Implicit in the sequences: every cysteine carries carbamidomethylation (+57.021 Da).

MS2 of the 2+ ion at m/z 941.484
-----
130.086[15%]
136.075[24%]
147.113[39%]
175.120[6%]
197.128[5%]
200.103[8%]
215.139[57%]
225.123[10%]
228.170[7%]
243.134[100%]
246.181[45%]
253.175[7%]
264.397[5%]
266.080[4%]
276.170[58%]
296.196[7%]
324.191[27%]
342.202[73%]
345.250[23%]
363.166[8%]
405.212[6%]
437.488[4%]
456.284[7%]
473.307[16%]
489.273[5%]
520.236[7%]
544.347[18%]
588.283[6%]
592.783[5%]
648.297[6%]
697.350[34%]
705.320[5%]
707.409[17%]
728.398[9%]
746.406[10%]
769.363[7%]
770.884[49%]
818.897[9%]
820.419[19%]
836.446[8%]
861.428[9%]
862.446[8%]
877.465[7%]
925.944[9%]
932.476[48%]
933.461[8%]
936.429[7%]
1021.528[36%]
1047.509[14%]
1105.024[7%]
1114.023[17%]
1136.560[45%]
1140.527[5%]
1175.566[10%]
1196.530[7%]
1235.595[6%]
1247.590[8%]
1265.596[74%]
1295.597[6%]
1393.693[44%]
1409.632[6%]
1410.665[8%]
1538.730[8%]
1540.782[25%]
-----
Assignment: ELVFKEDGQEYAQVVK, 99%
Calculated mass: 1880.9520 Da; Bond coverage: 13 of 15; Observed mass: 1880.953 Da; Order taken from the database: E1-L2, G8-Q9
Fragment annotation: 130.086 [y1-17], 136.075 [immonium Y], 147.113 [y1], 200.103 [int. AQ], 215.139 [a2], 225.123 [b2-18], 228.170 [y2-18], 243.134 [b2], 246.181 [y2], 276.170 [int. FK], 324.191 [b3-18], 342.202 [b3], 345.250 [y3], 363.166 [int. YAQ], 405.212 [int. FKE], 456.284 [y4-17], 473.307 [y4], 489.273 [b4], 520.236 [int. FKED], 544.347 [y5], 588.283 [b10^2], 697.350 [y12^2], 707.409 [y6], 728.398 [b6-18], 746.406 [b6], 769.363 [b13^2], 770.884 [y13^2], 818.897 [b14^2], 820.419 [y14^2], 836.446 [y7], 861.428 [b7], 932.476 [parent-18^2], 1021.528 [y9], 1136.560 [y10], 1175.566 [b10], 1247.590 [y11-18], 1265.596 [y11], 1393.693 [y12], 1540.782 [y13]

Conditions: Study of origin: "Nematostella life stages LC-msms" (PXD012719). Source organism: Nematostella vectensis. The digesting enzyme was trypsin. The fragmentation method was HCD, and the measurements were made on Q Exactive.